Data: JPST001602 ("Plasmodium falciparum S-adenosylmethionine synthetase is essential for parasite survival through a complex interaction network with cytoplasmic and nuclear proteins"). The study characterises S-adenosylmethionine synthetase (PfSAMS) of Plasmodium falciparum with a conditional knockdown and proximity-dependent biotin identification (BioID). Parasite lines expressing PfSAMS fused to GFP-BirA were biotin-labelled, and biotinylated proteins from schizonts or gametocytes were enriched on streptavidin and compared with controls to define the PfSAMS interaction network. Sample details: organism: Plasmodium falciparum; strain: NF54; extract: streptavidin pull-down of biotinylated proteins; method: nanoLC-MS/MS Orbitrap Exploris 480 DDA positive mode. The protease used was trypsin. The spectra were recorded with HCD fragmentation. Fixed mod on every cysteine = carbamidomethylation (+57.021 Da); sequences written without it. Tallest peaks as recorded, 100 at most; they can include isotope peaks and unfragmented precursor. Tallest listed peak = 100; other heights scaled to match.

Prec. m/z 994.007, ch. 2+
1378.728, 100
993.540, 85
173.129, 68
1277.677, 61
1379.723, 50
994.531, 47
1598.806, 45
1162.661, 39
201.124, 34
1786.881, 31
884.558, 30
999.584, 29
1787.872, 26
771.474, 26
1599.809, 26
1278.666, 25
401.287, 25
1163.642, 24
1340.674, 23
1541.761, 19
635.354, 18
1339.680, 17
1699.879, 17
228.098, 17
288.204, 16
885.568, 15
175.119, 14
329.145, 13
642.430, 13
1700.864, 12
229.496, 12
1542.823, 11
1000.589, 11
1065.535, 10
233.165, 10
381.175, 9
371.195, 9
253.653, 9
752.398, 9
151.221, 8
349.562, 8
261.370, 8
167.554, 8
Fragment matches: 175.119 is y1 | 288.204 is y2 | 401.287 is y3 | 642.430 is y5 | 771.474 is y6 | 884.558 is y7 | 999.584 is y8 | 1277.677 is y10 | 1378.728 is y11 | 1598.806 is y13 | 1786.881 is y15 | 201.124 is b2 | 371.195 is b4-H2O | 173.129 is a2 | 885.568 is y7 isotope | 1000.589 is y8 isotope | 1379.723 is y11 isotope | 1599.809 is y13 isotope | 1787.872 is y15 isotope
Best match: TVSTGYTDYDLEQIILR - 0.99
PTMs: none
Theoretical neutral mass: 1985.9946 Da
Intensity explained: 58%
Bond coverage: 11 of 16
Order taken from the database: T1-V2, S3-T4, G5-Y6, D8-Y9, Q13-I14